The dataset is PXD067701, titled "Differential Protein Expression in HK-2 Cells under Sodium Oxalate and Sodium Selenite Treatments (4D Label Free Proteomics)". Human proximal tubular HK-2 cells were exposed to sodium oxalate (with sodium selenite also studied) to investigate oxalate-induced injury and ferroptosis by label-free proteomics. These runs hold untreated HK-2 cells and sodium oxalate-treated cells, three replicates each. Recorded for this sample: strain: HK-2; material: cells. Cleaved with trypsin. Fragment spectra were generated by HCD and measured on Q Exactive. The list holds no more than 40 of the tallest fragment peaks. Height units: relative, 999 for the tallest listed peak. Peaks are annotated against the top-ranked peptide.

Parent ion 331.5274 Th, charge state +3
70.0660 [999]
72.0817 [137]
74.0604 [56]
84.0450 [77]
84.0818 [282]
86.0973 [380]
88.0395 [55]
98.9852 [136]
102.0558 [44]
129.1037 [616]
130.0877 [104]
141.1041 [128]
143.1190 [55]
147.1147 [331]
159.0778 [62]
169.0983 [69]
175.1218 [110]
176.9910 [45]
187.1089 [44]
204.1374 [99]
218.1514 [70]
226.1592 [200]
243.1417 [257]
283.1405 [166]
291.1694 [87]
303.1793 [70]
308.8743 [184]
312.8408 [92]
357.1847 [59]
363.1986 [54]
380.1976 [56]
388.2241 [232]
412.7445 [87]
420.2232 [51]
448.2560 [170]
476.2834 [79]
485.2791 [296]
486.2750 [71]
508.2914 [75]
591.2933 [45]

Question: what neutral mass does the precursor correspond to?
(m/z − 1.00728) × 3 = 991.560 Da.

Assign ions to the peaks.
147.1147: y1, 74.0604: y1^2, 204.1374: y2, 291.1694: y3, 388.2241: y4, 485.2791: y5, 243.1417: y5^2, 412.7445: y9^2, 448.2560: y10^2, 169.0983: b2, 283.1405: b4, 380.1976: b5, 508.2914: b6, 303.1793: b7^2, 129.1037: y1-18, 130.0877: y1-17, 187.1089: y2-17, 141.1041: a2, 226.1592: int(PK), 70.0660: P immonium, 84.0818: K-17 immonium

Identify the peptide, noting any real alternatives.
PAGGPKPPSGK [99%]

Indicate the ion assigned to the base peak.
What appears at m/z 70.0660 is P immonium, namely the immonium ion of proline.

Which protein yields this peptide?
T-complex protein 1 subunit theta (CCT8, P50990), residues 529 to 539.

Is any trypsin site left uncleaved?
Missed sites: 0.